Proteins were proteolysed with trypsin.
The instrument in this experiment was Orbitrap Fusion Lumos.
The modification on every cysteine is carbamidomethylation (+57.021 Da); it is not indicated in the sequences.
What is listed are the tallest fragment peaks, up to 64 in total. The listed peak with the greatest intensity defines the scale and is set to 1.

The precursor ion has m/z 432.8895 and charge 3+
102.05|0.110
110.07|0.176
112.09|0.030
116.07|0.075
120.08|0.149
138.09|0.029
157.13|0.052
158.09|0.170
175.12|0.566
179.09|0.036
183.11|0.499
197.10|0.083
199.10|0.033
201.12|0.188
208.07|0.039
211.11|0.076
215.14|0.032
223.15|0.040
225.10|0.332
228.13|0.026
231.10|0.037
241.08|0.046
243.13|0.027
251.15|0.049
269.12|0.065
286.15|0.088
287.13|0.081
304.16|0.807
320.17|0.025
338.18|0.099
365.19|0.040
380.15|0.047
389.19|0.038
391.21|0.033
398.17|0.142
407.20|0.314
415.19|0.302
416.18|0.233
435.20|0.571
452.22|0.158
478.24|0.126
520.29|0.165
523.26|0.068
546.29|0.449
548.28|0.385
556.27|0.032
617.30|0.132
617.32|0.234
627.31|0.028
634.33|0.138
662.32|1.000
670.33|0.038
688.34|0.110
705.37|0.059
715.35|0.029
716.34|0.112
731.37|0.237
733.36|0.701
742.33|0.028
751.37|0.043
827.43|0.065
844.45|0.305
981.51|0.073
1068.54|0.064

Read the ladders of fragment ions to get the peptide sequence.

Neutral precursor mass: 1295.647 Da, from m/z 432.8895 at charge 3+.

y series (read from the C-terminus; start 19.018, water plus a proton):
y1 175.12: +156.10 = R
y2 304.16: +129.04 = E
y4 546.29: +242.13 = maybe E + L/I, or K + N; order not shown
y5 617.32: +71.03 = A
y6 731.37: +114.05 = N
y7 844.45: +113.08 = L/I
y8 981.51: +137.06 = H
y9 1068.54: +87.03 = S
Last y -> MH+ (whole peptide): 228.11 = maybe D + L/I, or E + V; order not shown

That gives [228.11]SHLNA[242.13]ER; these steps do not settle the rest. Mass does not tell L from I, so L stands for either.

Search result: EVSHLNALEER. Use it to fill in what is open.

The gap of 228.11 is EV, calculated 228.111.
The gap of 242.13 is LE, calculated 242.127.
The whole peptide comes to 1295.647 Da, against 1295.647 measured.

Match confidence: 99%
Annotation:
102.05 a1
110.07 Imm-H
112.09 Imm-R-NH3
158.09 y1-NH3
175.12 y1
197.10 internal SH-CO
201.12 a2
211.11 b2-H2O
215.14 internal LE-CO
223.15 internal HL-CO
225.10 internal SH
228.13 internal LN
243.13 internal LE
251.15 internal HL
286.15 y2-H2O
287.13 y2-NH3
304.16 y2
320.17 internal SHL-H2O
338.18 internal SHL
365.19 internal HLN
415.19 y3-H2O
435.20 b4-H2O
452.22 internal SHLN
546.29 y4
548.28 b5-H2O
617.32 y5
662.32 b6-H2O
731.37 y6
733.36 b7-H2O
751.37 b7
827.43 y7-NH3
844.45 y7
981.51 y8
1068.54 y9